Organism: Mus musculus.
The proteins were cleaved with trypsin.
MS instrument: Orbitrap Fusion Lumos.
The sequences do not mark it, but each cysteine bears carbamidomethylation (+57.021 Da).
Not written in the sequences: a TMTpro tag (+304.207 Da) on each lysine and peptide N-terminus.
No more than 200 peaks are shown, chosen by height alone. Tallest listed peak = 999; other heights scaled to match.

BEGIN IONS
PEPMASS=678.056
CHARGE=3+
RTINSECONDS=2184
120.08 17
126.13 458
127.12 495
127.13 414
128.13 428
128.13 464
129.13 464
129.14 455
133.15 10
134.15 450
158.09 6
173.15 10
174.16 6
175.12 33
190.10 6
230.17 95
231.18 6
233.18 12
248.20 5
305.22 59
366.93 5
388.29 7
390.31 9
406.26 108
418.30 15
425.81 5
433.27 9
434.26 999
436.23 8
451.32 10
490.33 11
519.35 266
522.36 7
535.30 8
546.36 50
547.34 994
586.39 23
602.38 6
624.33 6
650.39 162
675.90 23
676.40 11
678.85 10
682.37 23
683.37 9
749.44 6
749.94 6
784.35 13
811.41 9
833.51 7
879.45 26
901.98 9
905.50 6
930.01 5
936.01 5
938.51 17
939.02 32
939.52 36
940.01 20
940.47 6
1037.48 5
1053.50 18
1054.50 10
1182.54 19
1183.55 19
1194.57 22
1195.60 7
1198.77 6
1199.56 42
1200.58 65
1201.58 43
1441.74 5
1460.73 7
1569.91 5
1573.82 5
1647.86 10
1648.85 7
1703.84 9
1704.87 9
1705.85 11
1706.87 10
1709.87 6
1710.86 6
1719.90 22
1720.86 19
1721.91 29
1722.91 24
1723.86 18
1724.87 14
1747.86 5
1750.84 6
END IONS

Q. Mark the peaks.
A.
- y1 +R, 175.12
- y3 +NF, 436.23
- y4 +V, 535.30
- y5 +F, 682.37
- y6 +E, 811.41
- y8 +NQ, 1053.50
- y9 +E, 1182.54
- b1 +L, 418.30
- b2++ +K, 425.81
- b3++ +E, 490.33
- b4++ +N, 547.34
- b6++ +QE, 675.90
- b7++ +F, 749.44
- y1-NH3, 158.09
- b5-H2O++, 602.38
- a1, 390.31
- int KEN, 676.40
- imm(F), 120.08
- cleaved tag, 305.22
- reporter, 126.13
- reporter, 127.12
- reporter, 127.13
- reporter, 128.13
- reporter, 128.13
- reporter, 129.13
- reporter, 129.14
- reporter, 133.15
- reporter, 134.15
- b7++ 13C, 749.94
- y8 13C, 1054.50
- y9 13C, 1183.55

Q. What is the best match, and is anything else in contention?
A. LKENQEFVNFR - high, 99%

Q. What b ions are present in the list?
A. b1, b2, b3, b4, b6 and b7.

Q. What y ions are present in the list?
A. y1, y3, y4, y5, y6, y8 and y9.

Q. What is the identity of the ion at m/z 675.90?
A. The peak at m/z 675.90 belongs to b6++, i.e. the first 6 residues (LKENQE), charge 2+.

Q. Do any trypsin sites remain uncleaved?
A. Yes, 1; the enzyme did not cut after K2.